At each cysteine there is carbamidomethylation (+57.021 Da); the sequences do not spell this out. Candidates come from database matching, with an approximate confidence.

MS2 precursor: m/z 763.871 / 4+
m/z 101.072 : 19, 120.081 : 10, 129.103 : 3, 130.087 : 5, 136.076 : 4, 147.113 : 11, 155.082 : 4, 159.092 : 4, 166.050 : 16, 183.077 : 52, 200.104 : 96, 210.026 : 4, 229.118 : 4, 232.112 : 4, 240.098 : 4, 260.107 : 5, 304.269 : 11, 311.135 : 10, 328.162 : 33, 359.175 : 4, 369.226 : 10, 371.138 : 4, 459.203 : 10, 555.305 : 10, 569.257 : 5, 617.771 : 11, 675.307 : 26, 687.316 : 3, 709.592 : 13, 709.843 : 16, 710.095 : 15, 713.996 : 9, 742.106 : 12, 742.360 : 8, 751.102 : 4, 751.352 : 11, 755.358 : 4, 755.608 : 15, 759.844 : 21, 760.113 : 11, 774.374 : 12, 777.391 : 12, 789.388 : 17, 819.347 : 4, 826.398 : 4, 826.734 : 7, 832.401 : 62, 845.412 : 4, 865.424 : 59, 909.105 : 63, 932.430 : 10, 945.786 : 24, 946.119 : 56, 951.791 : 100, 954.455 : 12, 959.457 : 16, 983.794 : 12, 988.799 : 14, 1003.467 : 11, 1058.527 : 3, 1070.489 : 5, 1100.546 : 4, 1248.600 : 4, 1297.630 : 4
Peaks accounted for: y1 +K 147.113; y17(2+) 1070.489; y17(3+) 713.996; y19(3+) +IL 789.388; y20(3+) +E 832.401; y21(2+) +V 1297.630; y21(3+) 865.424; y22(3+) +M 909.105; y23(3+) +Q 951.791; b2 +AQ 200.104; b3 +Q 328.162; b4 +M 459.203; b6 +VE 687.316; y1-H2O 129.103; y1-NH3 130.087; b2-NH3 183.077; b3-NH3 311.135; VE internal 229.118; QM-CO internal 232.112; QM internal 260.107; QMV internal 359.175; imm(Q) 101.072; imm(Y) 136.076
Best hit: AQQMVEILSDENRNLRQELEGCYEK
Chance of being right: 0.90
Formula: C126H206N38O46S2
Theoretical neutral mass: 3051.4390 Da
Bonds covered: 7 of 24
Protein match: Angiomotin (AMOT, Q4VCS5)
Position in protein: 434-458
Organism: Homo sapiens

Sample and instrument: The analysed material came from Homo sapiens. U2OS cells expressing lysine-deficient SUMO (K0-SUMO); SUMO-conjugated proteins purified, digested with Lys-C, SUMO-modified peptides enriched, measured unfractionated and in fractions F0-F6 on a Q Exactive HF. Experimental condition: strain: U2OS; material: cells; extract: SUMO-modified peptides enriched; method: Q Exactive HF, fractionated; fraction: fraction 3. For these spectra the fragmentation method was HCD.